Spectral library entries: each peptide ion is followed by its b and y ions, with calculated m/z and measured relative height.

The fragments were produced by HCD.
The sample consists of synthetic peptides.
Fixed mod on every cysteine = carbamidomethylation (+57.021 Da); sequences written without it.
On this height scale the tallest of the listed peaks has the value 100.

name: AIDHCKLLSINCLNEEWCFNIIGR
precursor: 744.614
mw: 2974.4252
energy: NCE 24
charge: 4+
ions:
  175.1190: 6  # y1
  185.1284: 3  # b2
  232.1404: 38  # y2
  286.6794: 2  # y5(2+)
  345.2245: 48  # y3
  360.2136: 7  # y6(2+)
  440.2289: 22  # y7(2+)
  458.3085: 26  # y4
  475.9041: 3  # b12(3+)
  476.2577: 6  # b8(2+)
  533.2686: 27  # y8(2+)
  572.3515: 57  # y5
  576.3157: 5  # b10(2+)
  594.6273: 14  # b15(3+)
  633.3372: 6  # b11(2+)
  637.6415: 4  # b16(3+)
  662.3112: 2  # y10(2+)
  699.6679: 8  # b17(3+)
  713.3525: 17  # b12(2+)
  719.4199: 89  # y6
  753.0115: 3  # b18(3+)
  769.8945: 20  # b13(2+)
  826.9160: 21  # b14(2+)
  838.4240: 5  # b7
  877.7433: 7  # b21(3+)
  879.4506: 69  # y7
  891.4373: 37  # b15(2+)
  951.5081: 6  # b8
  955.9586: 100  # b16(2+)
  1048.9983: 24  # b17(2+)
  1065.5299: 36  # y8
  1129.0135: 14  # b18(2+)
  1194.5724: 7  # y9
  1202.5477: 3  # b19(2+)
  1259.5692: 7  # b20(2+)
  1316.1113: 3  # b21(2+)
  1437.6580: 3  # y11

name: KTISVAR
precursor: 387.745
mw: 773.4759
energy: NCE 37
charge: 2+
ions:
  175.1190: 52  # y1
  230.1499: 4  # b2
  246.1561: 9  # y2
  345.2245: 9  # y3
  432.2565: 57  # y4
  545.3406: 80  # y5
  646.3882: 100  # y6

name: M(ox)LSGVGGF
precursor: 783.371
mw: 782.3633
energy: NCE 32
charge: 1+
ions:
  166.0863: 22  # y1
  223.1077: 9  # y2
  261.1267: 100  # b2
  280.1292: 32  # y3
  348.1588: 36  # b3
  379.1976: 7  # y4
  405.1802: 37  # b4
  436.2191: 7  # y5
  504.2487: 22  # b5
  523.2511: 15  # y6
  561.2701: 5  # b6
  618.2916: 4  # b7
  636.3351: 3  # y7

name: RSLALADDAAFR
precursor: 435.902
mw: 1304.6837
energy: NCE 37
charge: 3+
ions:
  175.1190: 27  # y1
  244.1404: 3  # b2
  322.1874: 16  # y2
  357.2245: 15  # b3
  393.2245: 34  # y3
  428.2616: 100  # b4
  464.2616: 55  # y4
  541.3456: 62  # b5
  579.2885: 32  # y5
  612.3828: 9  # b6
  694.3155: 25  # y6
  727.4097: 6  # b7
  765.3526: 12  # y7
  842.4366: 9  # b8